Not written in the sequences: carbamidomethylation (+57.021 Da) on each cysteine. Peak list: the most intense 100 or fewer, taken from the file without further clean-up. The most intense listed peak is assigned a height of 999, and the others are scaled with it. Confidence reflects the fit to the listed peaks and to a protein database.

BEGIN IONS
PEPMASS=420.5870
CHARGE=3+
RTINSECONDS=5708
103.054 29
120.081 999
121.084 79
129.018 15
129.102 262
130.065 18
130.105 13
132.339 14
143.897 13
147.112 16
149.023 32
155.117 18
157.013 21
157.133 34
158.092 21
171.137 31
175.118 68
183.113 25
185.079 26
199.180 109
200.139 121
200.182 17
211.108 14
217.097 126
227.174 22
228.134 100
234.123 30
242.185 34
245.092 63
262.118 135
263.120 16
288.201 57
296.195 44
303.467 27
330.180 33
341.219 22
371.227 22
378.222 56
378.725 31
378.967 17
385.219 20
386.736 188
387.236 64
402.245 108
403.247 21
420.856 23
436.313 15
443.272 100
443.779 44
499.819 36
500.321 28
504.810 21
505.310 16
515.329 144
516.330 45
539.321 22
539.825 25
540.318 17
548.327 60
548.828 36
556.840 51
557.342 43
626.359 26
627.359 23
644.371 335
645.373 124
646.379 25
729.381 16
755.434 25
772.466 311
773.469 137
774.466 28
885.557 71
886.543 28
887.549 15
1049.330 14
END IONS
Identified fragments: 120.081: immonium F | 121.084: immonium F 13C | 158.092: y1-NH3 | 175.118: y1 | 199.180: internal LI-CO | 200.139: internal NL-CO | 200.182: internal LI-CO 13C | 227.174: internal LI | 228.134: internal NL | 234.123: a2 | 242.185: internal IK | 245.092: b2-NH3 | 262.118: b2 | 263.120: b2 13C | 288.201: y2 | 341.219: internal NLI | 371.227: internal IKE | 378.222: y6-NH3(2+) | 378.725: y6-NH3(2+) 13C | 385.219: y3-NH3 | 386.736: y6(2+) | 387.236: y6(2+) 13C | 402.245: y3 | 403.247: y3 13C | 499.819: y8(2+) | 500.321: y8(2+) 13C | 515.329: y4 | 516.330: y4 13C | 548.327: y9-NH3(2+) | 548.828: y9-NH3(2+) 13C | 556.840: y9(2+) | 557.342: y9(2+) 13C | 626.359: y5-H2O | 644.371: y5 | 645.373: y5 13C | 646.379: y5 13C2 | 755.434: y6-NH3 | 772.466: y6 | 773.469: y6 13C | 774.466: y6 13C2
Top hit: FNLIKELNLR
Confidence in the match: 99%
Modified residues: none; Molecular formula: C58H98N16O15; Error: -0.5 ppm; Backbone bonds with an ion: 8 of 9; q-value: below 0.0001; Source protein: Spore peptidoglycan hydrolase (BATR1942_18690, A0ABN3ZFU9); Protein positions: 387-396; Protein's organism: Bacillus atrophaeus; Residues the ladder does not order: none

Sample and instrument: Sample organism: Bacillus atrophaeus ATCC 9372. Shotgun proteomics was used to catalogue the proteome of Bacillus atrophaeus spores, a biological indicator used to test decontamination procedures. Four spore protein samples were analysed. Sample details: strain: ATCC 9372; material: spores; extract: SDS-PAGE single band, trypsin digest. Peptides were produced with trypsin as the protease. Instrument | Q Exactive HF.